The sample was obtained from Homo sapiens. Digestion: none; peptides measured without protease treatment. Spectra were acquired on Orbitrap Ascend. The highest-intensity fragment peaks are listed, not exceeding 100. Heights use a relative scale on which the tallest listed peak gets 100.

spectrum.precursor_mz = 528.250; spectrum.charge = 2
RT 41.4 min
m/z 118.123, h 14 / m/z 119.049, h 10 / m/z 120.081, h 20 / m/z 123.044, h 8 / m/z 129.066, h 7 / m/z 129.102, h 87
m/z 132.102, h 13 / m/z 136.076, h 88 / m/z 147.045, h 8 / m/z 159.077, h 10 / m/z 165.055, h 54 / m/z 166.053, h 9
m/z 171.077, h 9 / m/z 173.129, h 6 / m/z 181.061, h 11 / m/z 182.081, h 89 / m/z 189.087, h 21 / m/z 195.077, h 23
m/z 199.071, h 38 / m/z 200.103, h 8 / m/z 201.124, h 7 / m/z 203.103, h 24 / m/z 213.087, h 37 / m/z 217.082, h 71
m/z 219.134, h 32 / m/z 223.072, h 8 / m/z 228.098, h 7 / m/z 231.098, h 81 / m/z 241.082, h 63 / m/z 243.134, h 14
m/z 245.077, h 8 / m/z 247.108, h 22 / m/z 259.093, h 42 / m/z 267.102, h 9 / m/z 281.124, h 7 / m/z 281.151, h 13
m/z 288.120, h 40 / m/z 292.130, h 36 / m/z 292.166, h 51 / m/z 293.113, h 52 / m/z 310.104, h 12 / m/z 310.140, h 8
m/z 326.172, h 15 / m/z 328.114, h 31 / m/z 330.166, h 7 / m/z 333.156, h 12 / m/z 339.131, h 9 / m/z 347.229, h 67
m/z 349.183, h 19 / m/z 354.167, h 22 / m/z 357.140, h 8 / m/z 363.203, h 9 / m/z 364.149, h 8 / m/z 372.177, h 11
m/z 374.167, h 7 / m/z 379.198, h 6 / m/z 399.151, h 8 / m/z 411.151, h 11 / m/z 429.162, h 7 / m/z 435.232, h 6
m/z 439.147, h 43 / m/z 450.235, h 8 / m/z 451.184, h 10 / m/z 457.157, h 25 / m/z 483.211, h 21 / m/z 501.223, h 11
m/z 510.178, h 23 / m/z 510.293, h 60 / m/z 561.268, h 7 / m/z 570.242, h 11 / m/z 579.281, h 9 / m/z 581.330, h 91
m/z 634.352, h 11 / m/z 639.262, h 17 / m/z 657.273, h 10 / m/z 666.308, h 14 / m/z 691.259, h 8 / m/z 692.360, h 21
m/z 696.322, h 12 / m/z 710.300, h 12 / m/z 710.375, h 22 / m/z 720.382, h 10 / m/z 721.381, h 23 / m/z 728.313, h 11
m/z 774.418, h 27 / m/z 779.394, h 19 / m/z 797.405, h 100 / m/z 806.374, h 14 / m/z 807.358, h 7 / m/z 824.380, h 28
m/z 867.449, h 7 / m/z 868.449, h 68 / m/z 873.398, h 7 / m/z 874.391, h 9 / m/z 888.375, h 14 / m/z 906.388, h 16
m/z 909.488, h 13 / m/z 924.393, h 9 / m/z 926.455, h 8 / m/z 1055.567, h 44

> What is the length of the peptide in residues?
Peptide length = 9 residues.

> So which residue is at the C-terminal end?
That is leucine or isoleucine (L/I).

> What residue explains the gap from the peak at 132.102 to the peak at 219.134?
The separation is 87.032, consistent with serine (S) at residue mass 87.032.

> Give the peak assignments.
| m/z | ion |
|---|---|
| 132.102 | y1 |
| 136.076 | Imm-Y |
| 201.124 | y2-H2O |
| 219.134 | y2 |
| 231.098 | a2 |
| 241.082 | b2-H2O |
| 259.093 | b2 |
| 288.120 | internal SEA |
| 328.114 | b3-H2O |
| 347.229 | y3 |
| 363.203 | internal AYK |
| 364.149 | internal EAY |
| 379.198 | internal YKS |
| 450.235 | internal AYKS |
| 451.184 | internal SEAY |
| 457.157 | b4-H2O |
| 510.293 | y4 |
| 581.330 | y5 |
| 691.259 | b6-H2O |
| 692.360 | y6-H2O |
| 710.375 | y6 |
| 779.394 | y7-H2O |
| 797.405 | y7 |
| 906.388 | b8-H2O |
| 924.393 | b8 |
| 926.455 | y8 |

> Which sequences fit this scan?
EESEAYKSL
Confidence in the match: 0.99
Runners-up: none

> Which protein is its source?
Replication termination factor 2 (RTF2, Q9BY42), residues 273 to 281.

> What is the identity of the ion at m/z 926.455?
m/z 926.455 is due to y8, that is, the last 8 residues (ESEAYKSL), charge 1+.